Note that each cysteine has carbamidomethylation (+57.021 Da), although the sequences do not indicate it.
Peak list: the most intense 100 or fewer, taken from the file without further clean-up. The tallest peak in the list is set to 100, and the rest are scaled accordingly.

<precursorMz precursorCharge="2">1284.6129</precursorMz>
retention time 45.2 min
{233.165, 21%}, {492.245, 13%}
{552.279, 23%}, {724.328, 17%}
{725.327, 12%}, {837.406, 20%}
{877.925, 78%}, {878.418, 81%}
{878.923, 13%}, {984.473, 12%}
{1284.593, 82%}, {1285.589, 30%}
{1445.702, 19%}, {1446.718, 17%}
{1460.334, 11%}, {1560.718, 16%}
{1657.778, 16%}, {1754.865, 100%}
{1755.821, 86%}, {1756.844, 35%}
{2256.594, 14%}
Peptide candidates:
1. LFEYGGFPPDANYLFLGDYVDR: fairly high, 90%
Mods: none; Theoretical neutral mass: 2567.2009 Da; Error: +4.0 ppm; Precursor neutral mass: 2567.211 Da; Order taken from the database: L1-F7, A11-L14, G17-D18, Y19-R22
Peak assignments:
a2: 233.165
y4: 552.279
y6: 724.328
y6 M+1: 725.327
y7: 837.406
y15^2+: 877.925
y8: 984.473
y12: 1445.702
y13: 1560.718
y14: 1657.778
y15: 1754.865

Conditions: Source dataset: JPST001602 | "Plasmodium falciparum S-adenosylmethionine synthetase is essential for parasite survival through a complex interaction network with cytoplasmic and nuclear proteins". Recorded for this sample: organism: Plasmodium falciparum; strain: NF54; extract: streptavidin pull-down of biotinylated proteins; method: nanoLC-MS/MS Orbitrap Exploris 480 DDA positive mode. For digestion, trypsin was used. Fragmentation type: HCD.